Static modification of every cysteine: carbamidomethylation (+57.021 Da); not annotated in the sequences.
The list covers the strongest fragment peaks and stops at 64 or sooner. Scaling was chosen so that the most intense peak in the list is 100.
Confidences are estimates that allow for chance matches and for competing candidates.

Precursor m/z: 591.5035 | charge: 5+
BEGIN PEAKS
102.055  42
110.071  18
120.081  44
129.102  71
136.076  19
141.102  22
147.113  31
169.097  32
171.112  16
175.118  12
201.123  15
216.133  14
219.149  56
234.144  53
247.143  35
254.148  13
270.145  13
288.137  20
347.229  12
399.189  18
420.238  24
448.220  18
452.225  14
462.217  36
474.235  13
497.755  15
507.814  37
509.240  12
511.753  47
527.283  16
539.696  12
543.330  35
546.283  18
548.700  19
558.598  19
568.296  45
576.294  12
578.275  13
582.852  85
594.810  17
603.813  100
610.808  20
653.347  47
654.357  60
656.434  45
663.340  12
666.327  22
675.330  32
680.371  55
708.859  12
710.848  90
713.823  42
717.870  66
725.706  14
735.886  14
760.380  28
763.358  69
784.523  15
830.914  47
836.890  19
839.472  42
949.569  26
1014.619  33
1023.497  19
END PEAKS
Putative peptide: ESLRQDGHVLAVEVAEEKEQKQESSK [confident, 99%]
Calculated mass: 2952.4789 Da | Precursor mass error: +0.8 ppm | Intensity explained: 42% | Bonds covered: 13 of 25 | From protein: Calmin (CLMN, Q96JQ2) | Residues: 455-480
What each peak is: 603.813 is b11^2, 710.848 is y12^2, 129.102 is y1-18, 717.870 is b13^2, 234.144 is y2, 511.753 is b9^2, 653.347 is b12^2, 568.296 is b10^2, 102.055 is a1, 462.217 is b8^2, 675.330 is y11^2, 147.113 is y1, 760.380 is y13^2, 666.327 is y11-18^2, 610.808 is y10^2, 546.283 is y9^2, 110.071 is H immonium, 594.810 is b11-18^2, 216.133 is y2-18, 578.275 is y5, 474.235 is y12^3, 708.859 is b13-18^2

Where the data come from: The sample is from Homo sapiens. Recorded for this sample: material: ejaculated spermatozoa. The digestion used trypsin. Fragmentation was done with HCD.